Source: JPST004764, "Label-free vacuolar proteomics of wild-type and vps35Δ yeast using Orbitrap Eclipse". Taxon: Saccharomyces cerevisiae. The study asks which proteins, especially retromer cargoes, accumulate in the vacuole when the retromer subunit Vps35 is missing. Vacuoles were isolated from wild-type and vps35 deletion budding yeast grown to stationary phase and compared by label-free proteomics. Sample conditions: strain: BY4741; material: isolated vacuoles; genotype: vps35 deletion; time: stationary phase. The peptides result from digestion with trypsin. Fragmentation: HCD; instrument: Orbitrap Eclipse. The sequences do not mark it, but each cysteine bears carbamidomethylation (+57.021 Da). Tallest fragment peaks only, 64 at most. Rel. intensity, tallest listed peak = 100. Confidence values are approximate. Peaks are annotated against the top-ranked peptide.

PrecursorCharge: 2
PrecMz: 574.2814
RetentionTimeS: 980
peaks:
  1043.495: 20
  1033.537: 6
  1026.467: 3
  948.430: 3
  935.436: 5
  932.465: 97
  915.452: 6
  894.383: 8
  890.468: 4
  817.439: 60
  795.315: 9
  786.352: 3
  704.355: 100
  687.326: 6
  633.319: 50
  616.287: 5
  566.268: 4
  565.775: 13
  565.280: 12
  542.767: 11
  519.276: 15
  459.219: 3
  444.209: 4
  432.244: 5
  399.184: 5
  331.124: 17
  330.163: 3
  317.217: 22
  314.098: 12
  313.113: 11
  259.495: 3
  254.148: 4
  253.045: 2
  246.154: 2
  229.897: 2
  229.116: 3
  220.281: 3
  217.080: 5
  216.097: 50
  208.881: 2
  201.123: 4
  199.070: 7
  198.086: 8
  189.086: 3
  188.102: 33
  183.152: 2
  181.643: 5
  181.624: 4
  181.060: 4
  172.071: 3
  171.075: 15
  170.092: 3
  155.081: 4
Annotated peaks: 317.22 (y3), 432.24 (y4), 519.28 (y5), 633.32 (y6), 704.36 (y7), 817.44 (y8), 932.47 (y9), 216.10 (b2), 331.12 (b3), 444.21 (b4), 616.29 (y6-NH3), 687.33 (y7-NH3), 198.09 (b2-H2O), 199.07 (b2-NH3), 313.11 (b3-H2O), 314.10 (b3-NH3), 188.10 (a2), 565.28 (precursor-H2O++), 189.09 (int(TD-CO)), 201.12 (int(DL-CO)), 217.08 (int(TD)), 229.12 (int(DL)), 330.16 (int(TDL))
Best candidate: NTDLANSDGLK, almost certain
Mods: none; Calculated mass: 1146.5517 Da; Precursor error: -3.0 ppm; Matched intensity: 77%; Bonds covered: 7 of 10; Source protein: Vacuolar protein sorting-associated protein 1 (VPS1, P21576); Position in protein: 220-230; Neutral mass: 1146.548 Da; Termini: one end was not made by the enzyme; Residues the ladder does not order: N1-T2, G9-K11